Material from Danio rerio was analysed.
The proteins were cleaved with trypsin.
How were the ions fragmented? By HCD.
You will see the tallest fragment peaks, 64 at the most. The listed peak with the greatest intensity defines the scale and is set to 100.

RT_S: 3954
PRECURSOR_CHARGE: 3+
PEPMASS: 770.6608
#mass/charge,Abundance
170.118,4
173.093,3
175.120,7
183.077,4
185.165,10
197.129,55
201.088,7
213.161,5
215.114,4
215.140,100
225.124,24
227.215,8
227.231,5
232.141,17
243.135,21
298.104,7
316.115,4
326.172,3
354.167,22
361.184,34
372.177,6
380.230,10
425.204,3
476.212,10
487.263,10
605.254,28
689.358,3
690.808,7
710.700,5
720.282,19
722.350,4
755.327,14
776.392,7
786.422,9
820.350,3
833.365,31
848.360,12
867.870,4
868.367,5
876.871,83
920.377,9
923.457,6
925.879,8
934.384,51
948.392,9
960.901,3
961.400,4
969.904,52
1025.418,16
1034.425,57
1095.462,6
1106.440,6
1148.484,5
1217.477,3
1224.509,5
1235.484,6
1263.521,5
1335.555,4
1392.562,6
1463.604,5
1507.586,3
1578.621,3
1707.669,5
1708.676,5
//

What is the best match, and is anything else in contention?
EIEADGGEEREFDLDEDEGR 99%

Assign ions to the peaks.
| m/z | ion |
|---|---|
| 175.120 | y1 |
| 232.141 | y2 |
| 361.184 | y3 |
| 476.212 | y4 |
| 605.254 | y5 |
| 720.282 | y6 |
| 833.365 | y7 |
| 948.392 | y8 |
| 1095.462 | y9 |
| 1224.509 | y10 |
| 690.808 | y11^2 |
| 755.327 | y12^2 |
| 848.360 | y14^2 |
| 876.871 | y15^2 |
| 934.384 | y16^2 |
| 969.904 | y17^2 |
| 1034.425 | y18^2 |
| 243.135 | b2 |
| 372.177 | b3 |
| 215.114 | y2-NH3 |
| 867.870 | y15-H2O^2 |
| 925.879 | y16-NH3^2 |
| 960.901 | y17-H2O^2 |
| 1025.418 | y18-H2O^2 |
| 225.124 | b2-H2O |
| 354.167 | b3-H2O |
| 425.204 | b4-H2O |
| 215.140 | a2 |
| 173.093 | internal EA-CO |
| 183.077 | internal EA-H2O |
| 201.088 | internal EA |
| 298.104 | internal EAD-H2O |
| 316.115 | internal EAD |
| 868.367 | y15-H2O^2 M+1 |
| 961.400 | y17-H2O^2 M+1 |

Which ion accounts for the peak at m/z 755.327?
The signal at m/z 755.327 corresponds to y12^2, namely the last 12 residues (EREFDLDEDEGR), charge 2+.

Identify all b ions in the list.
b2 and b3.

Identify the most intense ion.
The signal at m/z 215.140 is annotated a2: the first 2 residues (EI), charge 1+, minus CO.